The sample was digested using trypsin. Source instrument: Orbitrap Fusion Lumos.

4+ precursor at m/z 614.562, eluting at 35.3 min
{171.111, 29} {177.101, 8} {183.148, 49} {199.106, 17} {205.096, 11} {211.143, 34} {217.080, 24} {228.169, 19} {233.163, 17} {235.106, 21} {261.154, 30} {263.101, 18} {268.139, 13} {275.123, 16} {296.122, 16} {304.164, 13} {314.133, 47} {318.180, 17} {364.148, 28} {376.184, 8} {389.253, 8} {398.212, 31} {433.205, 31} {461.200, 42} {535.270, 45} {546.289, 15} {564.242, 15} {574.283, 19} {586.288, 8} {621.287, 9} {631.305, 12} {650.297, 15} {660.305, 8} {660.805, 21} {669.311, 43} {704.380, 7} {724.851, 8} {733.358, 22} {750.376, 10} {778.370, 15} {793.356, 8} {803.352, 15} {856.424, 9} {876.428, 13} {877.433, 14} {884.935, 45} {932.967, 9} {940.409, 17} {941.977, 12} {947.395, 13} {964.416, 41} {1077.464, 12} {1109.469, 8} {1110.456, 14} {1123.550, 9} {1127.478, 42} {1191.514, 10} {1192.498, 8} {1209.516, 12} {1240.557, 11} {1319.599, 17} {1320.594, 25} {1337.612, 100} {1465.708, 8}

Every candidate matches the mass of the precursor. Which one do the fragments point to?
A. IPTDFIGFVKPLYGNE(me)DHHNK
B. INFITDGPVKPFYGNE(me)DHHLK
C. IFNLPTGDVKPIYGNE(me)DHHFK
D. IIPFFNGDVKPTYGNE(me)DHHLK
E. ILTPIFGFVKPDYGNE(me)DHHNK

A: IPTDFIGFVKPLYGNE(me)DHHNK. How many b and y ions does each candidate match? 18 for A, 1 for B, 1 for C, 1 for D and 9 for E.

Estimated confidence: strong, 90%
Peak labels: 171.111 (internal IG) | 177.101 (internal GF-CO) | 183.148 (a2) | 199.106 (internal PT) | 205.096 (internal GF) | 211.143 (b2) | 217.080 (internal TD) | 228.169 (internal VK) | 235.106 (internal DF-CO) | 261.154 (y2) | 263.101 (internal DF) | 268.139 (y4²⁺) | 275.123 (internal HH) | 296.122 (internal PTD-H2O) | 304.164 (internal GFV) | 314.133 (internal PTD) | 318.180 (internal FIG) | 364.148 (internal TDF) | 376.184 (internal DFI) | 398.212 (y3) | 433.205 (internal DFIG) | 461.200 (internal PTDF) | 535.270 (y4) | 546.289 (a5) | 564.242 (y9²⁺) | 574.283 (b5) | 586.288 (y20⁴⁺) | 631.305 (internal PTDFIG) | 650.297 (y5) | 660.305 (y11-H2O²⁺) | 669.311 (y11²⁺) | 724.851 (y12-NH3²⁺) | 733.358 (y12²⁺) | 793.356 (y6) | 856.424 (y14²⁺) | 876.428 (y15-NH3²⁺) | 884.935 (y15²⁺) | 932.967 (y16-NH3²⁺) | 947.395 (y8-NH3) | 964.416 (y8) | 1109.469 (y9-H2O) | 1110.456 (y9-NH3) | 1127.478 (y9) | 1240.557 (y10) | 1319.599 (y11-H2O) | 1320.594 (y11-NH3) | 1337.612 (y11) | 1465.708 (y12)